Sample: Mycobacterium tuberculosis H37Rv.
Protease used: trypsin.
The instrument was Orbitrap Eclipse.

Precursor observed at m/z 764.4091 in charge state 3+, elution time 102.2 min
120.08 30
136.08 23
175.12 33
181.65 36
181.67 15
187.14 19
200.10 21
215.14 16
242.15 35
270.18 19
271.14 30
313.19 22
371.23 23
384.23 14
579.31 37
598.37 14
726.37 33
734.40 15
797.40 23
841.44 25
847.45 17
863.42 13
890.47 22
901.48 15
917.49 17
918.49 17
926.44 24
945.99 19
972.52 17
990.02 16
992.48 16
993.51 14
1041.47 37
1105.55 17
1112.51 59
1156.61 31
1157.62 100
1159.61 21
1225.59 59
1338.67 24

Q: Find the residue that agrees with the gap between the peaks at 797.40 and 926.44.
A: The peaks are 129.04 apart, matching glutamate (E) with residue mass 129.04.

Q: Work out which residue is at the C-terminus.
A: Arginine, R.

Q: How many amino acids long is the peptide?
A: It has 24 residues.

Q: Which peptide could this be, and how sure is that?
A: GAIAAQVGTALLLADEAGTNAAHR [99%]

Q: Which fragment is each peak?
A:
- y1, 175.12
- y7, 726.37
- y8, 797.40
- y9, 926.44
- y10, 1041.47
- y11, 1112.51
- y12, 1225.59
- y13, 1338.67
- y18^2, 890.47
- y20^2, 990.02
- b3, 242.15
- b4, 313.19
- b5, 384.23
- y19-NH3^2, 945.99
- AQ internal, 200.10
- AAQ internal, 271.14
Likely co-fragmented peptide: GVLTPAAAMGDALLAR, 2+, precursor 763.92. Ions: b3 270.18, b4 371.23, y9 917.49, y12 1156.61